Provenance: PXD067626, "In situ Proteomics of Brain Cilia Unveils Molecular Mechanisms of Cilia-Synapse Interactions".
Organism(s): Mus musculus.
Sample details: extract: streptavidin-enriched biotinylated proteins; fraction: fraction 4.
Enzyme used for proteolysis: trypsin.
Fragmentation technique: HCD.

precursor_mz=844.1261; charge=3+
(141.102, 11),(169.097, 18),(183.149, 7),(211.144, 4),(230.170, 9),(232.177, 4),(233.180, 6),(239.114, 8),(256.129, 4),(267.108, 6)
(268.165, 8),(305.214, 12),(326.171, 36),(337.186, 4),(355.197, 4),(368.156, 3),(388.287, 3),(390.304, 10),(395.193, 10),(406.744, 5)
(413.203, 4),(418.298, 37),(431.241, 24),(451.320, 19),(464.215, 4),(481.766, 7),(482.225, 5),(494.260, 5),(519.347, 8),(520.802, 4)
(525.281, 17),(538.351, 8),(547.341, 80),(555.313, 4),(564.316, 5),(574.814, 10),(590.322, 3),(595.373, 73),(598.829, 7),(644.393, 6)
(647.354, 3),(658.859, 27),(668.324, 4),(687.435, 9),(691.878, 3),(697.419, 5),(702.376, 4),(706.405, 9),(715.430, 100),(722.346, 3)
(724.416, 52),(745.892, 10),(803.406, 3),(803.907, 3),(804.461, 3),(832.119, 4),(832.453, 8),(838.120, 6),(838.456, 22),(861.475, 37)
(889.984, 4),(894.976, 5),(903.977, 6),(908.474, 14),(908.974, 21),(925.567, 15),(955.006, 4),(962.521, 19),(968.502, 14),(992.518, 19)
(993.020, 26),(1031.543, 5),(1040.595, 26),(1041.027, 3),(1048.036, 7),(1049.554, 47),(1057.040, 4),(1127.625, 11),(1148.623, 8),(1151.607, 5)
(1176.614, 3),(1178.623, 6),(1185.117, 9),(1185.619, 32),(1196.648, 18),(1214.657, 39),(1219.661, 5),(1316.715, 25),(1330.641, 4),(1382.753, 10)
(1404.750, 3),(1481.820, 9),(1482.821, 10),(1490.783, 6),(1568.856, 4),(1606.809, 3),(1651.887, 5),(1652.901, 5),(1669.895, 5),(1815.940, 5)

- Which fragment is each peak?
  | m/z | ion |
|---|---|
| 141.10 | internal-PA-28 |
| 169.10 | internal-PA |
| 183.15 | internal-PL-28 |
| 211.14 | internal-PL |
| 239.11 | internal-TH |
| 256.13 | internal-SPA |
| 267.11 | internal-HE |
| 268.17 | internal-PAV |
| 305.21 | whole tag |
| 326.17 | internal-PLD |
| 355.20 | internal-SPAV |
| 368.16 | internal-THE |
| 390.30 | a1 |
| 395.19 | internal-EPAP |
| 413.20 | internal-PLDS |
| 418.30 | b1 |
| 431.24 | y5(2+) |
| 451.32 | y1 |
| 481.77 | y6(2+) |
| 494.26 | internal-PAPLD |
| 519.35 | a2 |
| 525.28 | y7(2+) |
| 538.35 | y2 |
| 547.34 | b2 |
| 574.81 | y8(2+) |
| 595.37 | y3 |
| 644.39 | b3 |
| 658.86 | y10(2+) |
| 687.44 | a4 |
| 697.42 | b4-18 |
| 702.38 | y11(2+) |
| 706.41 | y4-18 |
| 715.43 | b4 |
| 724.42 | y4 |
| 745.89 | y12(2+) |
| 803.41 | y13(2+) |
| 803.91 | y13(2+) iso1 |
| 838.12 | prec-18(3+) |
| 838.46 | prec-17(3+) |
| 861.48 | y5 |
| 894.98 | b15-18(2+) |
| 903.98 | b15(2+) |
| 908.47 | y15(2+) |
| 908.97 | y15(2+) iso1 |
| 925.57 | b6 |
| 962.52 | y6 |
| 968.50 | b16(2+) |
| 992.52 | y17(2+) |
| 993.02 | y17(2+) iso1 |
| 1031.54 | y7-18 |
| 1040.60 | b7 |
| 1048.04 | y18-18(2+) |
| 1049.55 | y7 |
| 1057.04 | y18(2+) |
| 1127.63 | b8 |
| 1148.62 | y8 |
| 1196.65 | b9-18 |
| 1214.66 | b9 |
| 1219.66 | y9 |
| 1316.72 | y10 |
| 1382.75 | b11 |
| 1481.82 | b12 |
| 1482.82 | b12 iso1 |
| 1490.78 | y12 |
| 1568.86 | b13 |
| 1651.89 | b14-18 |
| 1652.90 | b14-18 iso1 |
| 1669.90 | b14 |
| 1815.94 | y15 |

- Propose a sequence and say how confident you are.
  (tmtpro)-LEPAPLDSSPAVSTHEGSK(tmtpro)
Est. probability: 99%
Could also be: none found

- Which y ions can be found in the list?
  y1, y2, y3, y4, y5, y6, y7, y8, y9, y10, y11, y12, y13, y15, y17 and y18.

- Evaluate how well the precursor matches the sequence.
  From the calculated m/z, 844.1263, an error of -0.3 ppm follows.

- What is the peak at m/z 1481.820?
  m/z 1481.820 = b12; the first 12 residues (LEPAPLDSSPAV), charge 1+.

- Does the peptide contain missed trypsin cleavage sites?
  No, none.